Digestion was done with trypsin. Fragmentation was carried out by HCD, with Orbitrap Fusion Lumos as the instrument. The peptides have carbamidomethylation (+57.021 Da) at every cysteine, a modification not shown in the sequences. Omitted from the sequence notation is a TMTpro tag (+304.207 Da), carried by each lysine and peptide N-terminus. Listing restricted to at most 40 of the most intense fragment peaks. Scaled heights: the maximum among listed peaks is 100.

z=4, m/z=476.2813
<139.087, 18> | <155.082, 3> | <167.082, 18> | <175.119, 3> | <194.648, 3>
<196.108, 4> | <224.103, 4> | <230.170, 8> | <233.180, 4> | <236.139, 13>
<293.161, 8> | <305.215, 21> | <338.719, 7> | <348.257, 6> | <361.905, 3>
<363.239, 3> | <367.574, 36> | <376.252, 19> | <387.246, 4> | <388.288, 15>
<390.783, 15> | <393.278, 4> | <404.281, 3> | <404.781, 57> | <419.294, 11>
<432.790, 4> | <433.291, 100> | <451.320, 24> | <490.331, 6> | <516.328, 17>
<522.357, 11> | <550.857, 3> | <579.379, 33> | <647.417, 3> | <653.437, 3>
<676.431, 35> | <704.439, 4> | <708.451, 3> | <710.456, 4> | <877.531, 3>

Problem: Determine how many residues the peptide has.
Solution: Peptide length = 10 residues.

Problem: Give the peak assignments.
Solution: 451.320: y1+ +K, 522.357: y2+ +A, 579.379: y3+ +G, 676.431: y4+ +P, 338.719: y4++, 387.246: y5++ +P, 376.252: b1+ +A, 404.781: b2++ +K, 433.291: b3++ +G, 516.328: b5-H3PO4++, 348.257: a1+, 155.082: internal-GP, 490.331: internal-KG, 305.215: cleaved tag

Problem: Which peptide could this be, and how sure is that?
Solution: {"AKGPS[Phospho]PPGAK": "high, 99%"}

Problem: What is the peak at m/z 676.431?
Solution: At m/z 676.431 the ion is y4+, which denotes the last 4 residues (PGAK), charge 1+.

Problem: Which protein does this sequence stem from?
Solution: ATPase WRNIP1 (WRNIP1, Q96S55), residues 61 to 70.

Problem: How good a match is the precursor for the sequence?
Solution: +0.2 ppm, based on a calculated m/z of 476.2812.

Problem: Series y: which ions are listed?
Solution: y1, y2, y3, y4 and y5.